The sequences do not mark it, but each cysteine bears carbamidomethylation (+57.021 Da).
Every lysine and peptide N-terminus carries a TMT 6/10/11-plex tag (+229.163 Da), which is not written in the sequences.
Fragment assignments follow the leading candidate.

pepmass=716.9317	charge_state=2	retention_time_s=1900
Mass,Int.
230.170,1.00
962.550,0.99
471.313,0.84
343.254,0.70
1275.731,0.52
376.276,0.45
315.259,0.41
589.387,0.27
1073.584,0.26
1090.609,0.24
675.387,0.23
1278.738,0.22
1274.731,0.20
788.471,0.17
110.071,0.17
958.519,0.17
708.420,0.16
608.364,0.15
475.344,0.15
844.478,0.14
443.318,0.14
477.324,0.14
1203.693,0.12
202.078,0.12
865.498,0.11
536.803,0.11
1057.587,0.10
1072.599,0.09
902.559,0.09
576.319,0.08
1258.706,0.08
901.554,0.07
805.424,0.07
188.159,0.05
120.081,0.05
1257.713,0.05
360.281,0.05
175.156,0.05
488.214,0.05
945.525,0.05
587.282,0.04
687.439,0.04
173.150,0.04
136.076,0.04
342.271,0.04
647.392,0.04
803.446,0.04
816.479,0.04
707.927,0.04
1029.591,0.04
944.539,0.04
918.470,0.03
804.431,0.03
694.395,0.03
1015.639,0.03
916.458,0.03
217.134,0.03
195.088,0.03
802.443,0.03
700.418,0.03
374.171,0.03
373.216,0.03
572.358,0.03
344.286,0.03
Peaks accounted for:
ion	m/z
y_1 +K	376.276
y_2 +V	475.344
y_3 +N	589.387
y_5 +FE	865.498
y_6 +P	962.550
y_7 +Q	1090.609
b_1 +I	343.254
b_2 +Q	471.313
b_5 +PFE	844.478
b_6 +N	958.519
b_7 +V	1057.587
y_3-NH3	572.358
y_4-H2O	700.418
y_6-H2O	944.539
y_6-NH3	945.525
y_7-H2O	1072.599
y_7-NH3	1073.584
y_7-H2O^2	536.803
a_1	315.259
a_2	443.318
a_5	816.479
a_7	1029.591
precursor-H2O^2	707.927
precursor-NH3^2	708.420
internal PFE	374.171
internal PFEN	488.214
internal PFENV	587.282
immonium F	120.081
cleaved tag	230.170
Plausible peptides:
#1 IQPFENVK (very strong, 99%)
Error: -0.2 ppm | Explained intensity: 68% | Precursor neutral mass: 1431.849 Da | Residues the ladder does not order: F4-E5

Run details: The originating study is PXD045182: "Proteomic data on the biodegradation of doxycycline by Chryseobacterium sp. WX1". The sample material stems from Chryseobacterium sp. P567. The sample: strain: WX1; material: cells; time: 24 h; medium: doxycycline degradation medium. Cleavage enzyme: trypsin. Spectra were recorded on Orbitrap Exploris 480 using HCD fragmentation.